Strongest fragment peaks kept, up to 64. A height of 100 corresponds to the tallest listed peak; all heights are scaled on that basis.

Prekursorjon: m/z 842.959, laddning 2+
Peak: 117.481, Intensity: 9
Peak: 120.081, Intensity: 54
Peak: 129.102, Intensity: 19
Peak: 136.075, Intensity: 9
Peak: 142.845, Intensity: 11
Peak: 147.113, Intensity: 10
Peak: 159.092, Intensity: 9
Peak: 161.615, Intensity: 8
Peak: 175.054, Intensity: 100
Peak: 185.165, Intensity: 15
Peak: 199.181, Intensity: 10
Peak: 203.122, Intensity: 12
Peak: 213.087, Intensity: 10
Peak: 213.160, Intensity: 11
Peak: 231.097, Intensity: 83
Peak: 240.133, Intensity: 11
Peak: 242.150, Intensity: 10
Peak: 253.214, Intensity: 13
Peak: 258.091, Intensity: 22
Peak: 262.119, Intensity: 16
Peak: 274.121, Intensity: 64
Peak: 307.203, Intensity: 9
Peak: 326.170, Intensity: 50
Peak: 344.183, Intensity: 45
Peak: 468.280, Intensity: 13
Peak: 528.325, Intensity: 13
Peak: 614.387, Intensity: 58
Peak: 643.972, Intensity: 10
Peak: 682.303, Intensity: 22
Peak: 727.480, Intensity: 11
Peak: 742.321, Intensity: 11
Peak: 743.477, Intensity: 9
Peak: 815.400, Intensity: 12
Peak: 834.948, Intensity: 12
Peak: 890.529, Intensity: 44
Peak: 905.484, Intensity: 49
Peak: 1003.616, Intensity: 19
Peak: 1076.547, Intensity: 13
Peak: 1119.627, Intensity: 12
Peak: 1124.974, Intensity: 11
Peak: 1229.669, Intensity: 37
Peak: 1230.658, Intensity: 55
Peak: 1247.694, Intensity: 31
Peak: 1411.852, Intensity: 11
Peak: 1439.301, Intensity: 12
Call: (carb)-MVFNFLYLPIEKK
Estimated confidence: good
Elemental formula: C82H125N17O19S | Theoretical neutral mass: 1683.9058 Da | Matched intensity: 42% | Source protein: C2 domain-containing protein (NEMVEDRAFT_v1g98802, A7RZG6) | Taxon: Nematostella vectensis | Order not fixed by the main ion series: F3-F5, P9-K12
Peak assignments: imm. F 120.081; y1-H2O 129.102; imm. Y 136.075; y1 147.113; b1 175.054; b2 274.121; int PIEK 468.280; y5 614.387; b5 682.303; y6 727.480; y7 890.529; y8 1003.616; y10-NH3 1247.694

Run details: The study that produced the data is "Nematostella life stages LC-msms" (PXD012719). The sample was taken from Nematostella vectensis. The protein sample was treated with trypsin for digestion. Recorded on Q Exactive. The software merged each recognised isotope cluster into one peak at charge 1.